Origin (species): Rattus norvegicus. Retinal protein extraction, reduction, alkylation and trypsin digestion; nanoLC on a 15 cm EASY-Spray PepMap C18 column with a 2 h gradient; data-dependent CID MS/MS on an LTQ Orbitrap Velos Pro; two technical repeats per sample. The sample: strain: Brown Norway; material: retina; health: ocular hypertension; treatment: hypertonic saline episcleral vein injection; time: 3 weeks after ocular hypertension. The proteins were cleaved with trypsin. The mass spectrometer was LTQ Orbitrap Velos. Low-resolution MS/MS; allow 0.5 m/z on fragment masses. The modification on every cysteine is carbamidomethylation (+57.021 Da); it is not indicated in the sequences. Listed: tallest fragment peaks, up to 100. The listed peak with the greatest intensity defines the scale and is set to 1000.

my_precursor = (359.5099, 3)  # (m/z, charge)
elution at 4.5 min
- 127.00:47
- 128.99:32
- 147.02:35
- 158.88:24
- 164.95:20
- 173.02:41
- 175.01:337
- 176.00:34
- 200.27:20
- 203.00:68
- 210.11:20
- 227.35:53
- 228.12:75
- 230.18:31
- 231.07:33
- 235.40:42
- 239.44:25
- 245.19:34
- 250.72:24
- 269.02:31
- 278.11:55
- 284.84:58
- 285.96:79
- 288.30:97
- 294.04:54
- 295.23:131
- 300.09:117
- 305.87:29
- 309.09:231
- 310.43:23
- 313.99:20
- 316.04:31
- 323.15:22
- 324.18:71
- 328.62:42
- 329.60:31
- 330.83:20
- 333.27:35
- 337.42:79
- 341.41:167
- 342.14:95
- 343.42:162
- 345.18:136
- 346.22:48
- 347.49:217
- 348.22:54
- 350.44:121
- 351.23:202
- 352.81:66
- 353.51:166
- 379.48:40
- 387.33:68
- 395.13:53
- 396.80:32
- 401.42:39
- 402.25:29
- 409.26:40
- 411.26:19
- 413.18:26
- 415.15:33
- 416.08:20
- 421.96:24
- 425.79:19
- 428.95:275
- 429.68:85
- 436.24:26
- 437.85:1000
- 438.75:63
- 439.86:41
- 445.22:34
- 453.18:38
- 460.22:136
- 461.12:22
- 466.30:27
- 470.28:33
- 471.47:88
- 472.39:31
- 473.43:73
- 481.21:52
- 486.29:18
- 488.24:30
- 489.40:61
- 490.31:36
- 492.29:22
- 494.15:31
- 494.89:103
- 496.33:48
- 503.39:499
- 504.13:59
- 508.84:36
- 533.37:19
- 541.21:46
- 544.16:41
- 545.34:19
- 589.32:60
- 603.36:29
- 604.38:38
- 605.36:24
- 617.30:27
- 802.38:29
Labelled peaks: 617.30 = y5; 309.09 = y5++; 437.85 = y8++; 203.00 = b2; 345.18 = b4; 460.22 = b5; 428.95 = y8-H2O++; 175.01 = y1 or a2; 353.51 = parent-H2O+++; 461.12 = b5 M+1
Proposed peptide: MAAADSVQQR
Probability: 90%
Modified residues: none
Chemical formula: C42H73N15O16S
Matched intensity: 32%
Cleavages seen: 3 of 9
Order not fixed by the main ion series: M1-A2, S6-R10